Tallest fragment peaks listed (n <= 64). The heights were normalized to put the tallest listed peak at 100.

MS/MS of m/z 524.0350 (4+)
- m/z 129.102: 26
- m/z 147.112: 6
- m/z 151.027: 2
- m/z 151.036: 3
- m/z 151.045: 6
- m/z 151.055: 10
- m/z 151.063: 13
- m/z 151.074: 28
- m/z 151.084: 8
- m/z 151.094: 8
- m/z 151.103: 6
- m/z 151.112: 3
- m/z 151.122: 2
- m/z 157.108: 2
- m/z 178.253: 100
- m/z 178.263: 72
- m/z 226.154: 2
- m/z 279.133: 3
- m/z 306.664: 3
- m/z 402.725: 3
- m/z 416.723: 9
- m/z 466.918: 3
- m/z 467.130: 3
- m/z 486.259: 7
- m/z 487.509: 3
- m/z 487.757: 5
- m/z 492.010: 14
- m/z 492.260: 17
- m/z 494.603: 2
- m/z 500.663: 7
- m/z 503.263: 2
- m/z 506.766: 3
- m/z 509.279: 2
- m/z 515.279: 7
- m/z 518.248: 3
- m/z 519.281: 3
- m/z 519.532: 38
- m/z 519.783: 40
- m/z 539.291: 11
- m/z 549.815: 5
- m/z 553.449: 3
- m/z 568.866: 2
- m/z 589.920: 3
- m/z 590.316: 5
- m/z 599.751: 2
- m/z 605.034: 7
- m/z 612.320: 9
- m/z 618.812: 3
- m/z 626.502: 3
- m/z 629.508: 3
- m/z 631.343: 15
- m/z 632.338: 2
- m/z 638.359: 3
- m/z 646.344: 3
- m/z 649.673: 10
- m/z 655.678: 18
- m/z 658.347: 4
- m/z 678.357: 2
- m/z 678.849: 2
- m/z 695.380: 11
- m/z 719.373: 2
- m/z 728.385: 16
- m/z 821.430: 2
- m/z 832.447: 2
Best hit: RPPTSVGHYKMVKHRGDK
Match confidence: 0.99
Other contenders: nothing close
Mods: none | Chemical formula: C91H149N31O24S | Calculated monoisotopic mass: 2092.1112 Da | Precursor mass error: -0.2 ppm | Explained intensity: 36% | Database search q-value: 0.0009 | Protein match: Beta-1,4-galactosyltransferase 3 (B4GALT3, O60512) | Organism: Homo sapiens | Measured neutral mass: 2092.111 Da | Residues whose order the peaks leave open: P2-T4, K10-K13, H14-D17
Fragment matches:
* 147.112 = y1
* 612.320 = y5
* 306.664 = y5 2+
* 549.815 = y9 2+
* 631.343 = y10 2+
* 466.918 = y11 3+
* 728.385 = y12 2+
* 821.430 = y14 2+
* 646.344 = y17 3+
* 539.291 = b5
* 638.359 = b6
* 695.380 = b7
* 832.447 = b8
* 416.723 = b8 2+
* 494.603 = b13 3+
* 649.673 = b17 3+
* 129.102 = y1-H2O
* 719.373 = y12-H2O 2+
* 678.357 = b7-NH3
* 618.812 = b11-H2O 2+
* 519.532 = p-H2O 4+
* 519.783 = p-NH3 4+

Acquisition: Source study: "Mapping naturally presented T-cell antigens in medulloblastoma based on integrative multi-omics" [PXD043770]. Sampled organism(s): Homo sapiens. Conditions of this sample: material: brain tumor tissue; clinical group: medulloblastoma; extract: HLA class II immunoprecipitation (Tü39 and L243). Measurement was carried out with no protease digestion. MS/MS on Orbitrap Fusion Lumos, fragmentation by HCD.